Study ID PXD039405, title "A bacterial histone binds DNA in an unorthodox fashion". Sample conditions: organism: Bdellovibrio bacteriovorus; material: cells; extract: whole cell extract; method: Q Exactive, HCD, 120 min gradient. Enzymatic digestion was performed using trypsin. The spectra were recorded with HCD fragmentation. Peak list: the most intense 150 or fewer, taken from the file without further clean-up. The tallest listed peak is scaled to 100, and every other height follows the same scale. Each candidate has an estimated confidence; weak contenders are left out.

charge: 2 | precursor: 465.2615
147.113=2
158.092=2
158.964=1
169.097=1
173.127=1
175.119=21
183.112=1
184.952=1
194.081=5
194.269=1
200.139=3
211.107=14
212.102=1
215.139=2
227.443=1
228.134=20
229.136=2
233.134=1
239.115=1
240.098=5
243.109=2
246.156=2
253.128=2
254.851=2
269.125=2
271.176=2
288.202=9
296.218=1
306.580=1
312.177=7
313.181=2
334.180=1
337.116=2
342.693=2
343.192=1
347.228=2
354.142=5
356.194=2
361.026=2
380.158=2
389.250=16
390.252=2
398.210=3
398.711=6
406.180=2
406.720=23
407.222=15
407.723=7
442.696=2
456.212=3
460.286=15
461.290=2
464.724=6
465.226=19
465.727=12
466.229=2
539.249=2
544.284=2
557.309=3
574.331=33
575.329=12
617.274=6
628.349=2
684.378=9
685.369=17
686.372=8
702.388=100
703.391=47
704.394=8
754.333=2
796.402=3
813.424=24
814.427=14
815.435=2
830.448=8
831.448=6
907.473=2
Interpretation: VQQNATLR (firm, 99%)
Modifications: none
Formula: C38H68N14O13
Calculated mass: 928.5090 Da
Mass error: -0.6 ppm
Intensity explained: 78%
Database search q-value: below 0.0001
Measured neutral mass: 928.508 Da
Labelled peaks: 158.092 y1-NH3 | 175.119 y1 | 200.139 a2 | 211.107 b2-NH3 | 215.139 int. TL | 228.134 b2 | 229.136 b2 iso1 | 243.109 int. QN | 271.176 y2-NH3 | 288.202 y2 | 342.693 y6-H2O(2+) | 343.192 y6-H2O(2+) iso1 | 356.194 b3 | 389.250 y3 | 390.252 y3 iso1 | 406.720 y7-H2O(2+) | 407.222 y7-H2O(2+) iso1 | 407.723 y7-H2O(2+) iso2 | 460.286 y4 | 461.290 y4 iso1 | 557.309 y5-NH3 | 574.331 y5 | 575.329 y5 iso1 | 684.378 y6-H2O | 685.369 y6-NH3 | 686.372 y6-NH3 iso1 | 702.388 y6 | 703.391 y6 iso1 | 704.394 y6 iso2 | 813.424 y7-NH3 | 814.427 y7-NH3 iso1 | 815.435 y7-NH3 iso2 | 830.448 y7 | 831.448 y7 iso1